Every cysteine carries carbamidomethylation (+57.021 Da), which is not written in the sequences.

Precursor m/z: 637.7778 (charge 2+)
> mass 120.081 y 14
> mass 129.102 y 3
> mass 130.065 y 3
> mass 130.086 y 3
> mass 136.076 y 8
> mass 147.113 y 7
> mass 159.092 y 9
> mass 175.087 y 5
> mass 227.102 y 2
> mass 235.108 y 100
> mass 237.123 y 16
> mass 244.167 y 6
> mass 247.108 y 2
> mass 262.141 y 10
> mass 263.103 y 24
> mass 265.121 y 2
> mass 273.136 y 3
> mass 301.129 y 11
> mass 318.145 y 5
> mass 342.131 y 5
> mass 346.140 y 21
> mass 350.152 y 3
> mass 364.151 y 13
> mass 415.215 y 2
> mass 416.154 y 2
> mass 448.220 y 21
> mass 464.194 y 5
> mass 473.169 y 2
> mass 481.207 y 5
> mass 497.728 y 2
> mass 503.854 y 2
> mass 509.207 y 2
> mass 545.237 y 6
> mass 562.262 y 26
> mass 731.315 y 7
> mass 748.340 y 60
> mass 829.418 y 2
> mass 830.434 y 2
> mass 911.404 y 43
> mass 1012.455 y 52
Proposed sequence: DFTYWNWDK (prob. 99%)
Calculated monoisotopic mass: 1273.5404 Da; Explained intensity: 92%; Bond coverage: 7 of 8; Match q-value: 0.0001; Organism: Trichoplusia ni
Ions assigned: [(235.108, "a2"), (748.340, "y5"), (1012.455, "y7"), (911.404, "y6"), (562.262, "y4"), (263.103, "b2"), (448.220, "y3"), (346.140, "b3-H2O"), (237.123, "int TY-CO"), (120.081, "imm. F"), (364.151, "b3"), (301.129, "int WN"), (262.141, "y2"), (159.092, "imm. W"), (136.076, "imm. Y"), (147.113, "y1"), (731.315, "y5-NH3"), (545.237, "y4-NH3"), (464.194, "int YWN"), (273.136, "int WN-CO"), (350.152, "int YW"), (129.102, "y1-H2O"), (130.086, "y1-NH3"), (497.728, "y7-H2O 2+"), (247.108, "int TY-H2O"), (509.207, "b4-H2O"), (265.121, "int TY"), (416.154, "int NWD")]

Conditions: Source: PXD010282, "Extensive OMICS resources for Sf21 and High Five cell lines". The study covers Spodoptera frugiperda and Trichoplusia ni. Conditions of this sample: strain: High Five; material: cells; extract: tryptic peptides, high pH reversed-phase prefractionated; method: MaxQuant Andromeda peak list, HCD FTMS. The proteins had been digested by trypsin. Processing: isotope clusters collapsed and converted to charge 1; other peaks left as measured.